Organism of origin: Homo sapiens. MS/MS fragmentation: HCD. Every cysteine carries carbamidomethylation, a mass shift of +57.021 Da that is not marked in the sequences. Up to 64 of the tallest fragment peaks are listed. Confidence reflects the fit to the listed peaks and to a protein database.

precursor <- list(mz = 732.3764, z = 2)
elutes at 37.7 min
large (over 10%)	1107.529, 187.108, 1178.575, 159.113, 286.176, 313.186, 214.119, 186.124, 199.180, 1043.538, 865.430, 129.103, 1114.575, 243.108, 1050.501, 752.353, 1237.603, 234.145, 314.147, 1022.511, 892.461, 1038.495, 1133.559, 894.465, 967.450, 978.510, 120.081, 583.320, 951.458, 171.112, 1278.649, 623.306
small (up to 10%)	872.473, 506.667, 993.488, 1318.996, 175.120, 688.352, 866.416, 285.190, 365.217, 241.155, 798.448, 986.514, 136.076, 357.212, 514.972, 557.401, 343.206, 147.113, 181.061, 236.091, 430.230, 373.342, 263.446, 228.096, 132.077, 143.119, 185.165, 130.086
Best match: SVVAGGGAIEM[+15.9949]ELSK
Match confidence: very strong
PTMs: oxidation on M11; Chemical formula: C61H106N16O23S; Calculated monoisotopic mass: 1462.7337 Da; Error: +3.1 ppm; Explained intensity: 59%; Protein's organism: Homo sapiens; Residues whose order the peaks leave open: S1-V2, G7-A8, M11-L13
Ions assigned:
y(1)-H2O+	129.103
y(1)-NH3+	130.086
VA-CO internal	143.119
y(1)+	147.113
a(2)+	159.113
VA internal	171.112
b(2)+	187.108
y(2)+	234.145
AGGG internal	243.108
b(3)+	286.176
b(4)+	357.212
y(5)+	623.306
y(6)-CH4SO+	688.352
y(6)+	752.353
y(7)+	865.430
y(8)-CH4SO+	872.473
y(10)-CH4SO+	986.514
y(9)+	993.488
y(11)-CH4SO+	1043.538
y(10)+	1050.501
y(11)+	1107.529
y(12)-CH4SO+	1114.575
y(12)+	1178.575